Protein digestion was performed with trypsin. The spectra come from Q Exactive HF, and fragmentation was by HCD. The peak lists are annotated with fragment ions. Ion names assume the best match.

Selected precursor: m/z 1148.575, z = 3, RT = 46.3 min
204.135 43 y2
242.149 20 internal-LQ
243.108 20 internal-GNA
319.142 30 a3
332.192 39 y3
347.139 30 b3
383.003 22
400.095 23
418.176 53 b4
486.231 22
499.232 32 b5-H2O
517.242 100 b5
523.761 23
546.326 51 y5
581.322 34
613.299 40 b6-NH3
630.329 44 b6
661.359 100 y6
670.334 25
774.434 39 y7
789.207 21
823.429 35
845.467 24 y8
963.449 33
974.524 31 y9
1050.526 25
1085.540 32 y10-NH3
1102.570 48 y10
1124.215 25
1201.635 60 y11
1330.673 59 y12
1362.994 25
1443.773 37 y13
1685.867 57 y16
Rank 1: NTMAVISDMSQPLGEAIGNALEVQEAIDTLQGK
Confidence: 0.99
Modifications: none
Elemental formula: C145H243N39O53S2
Intensity explained: 76%
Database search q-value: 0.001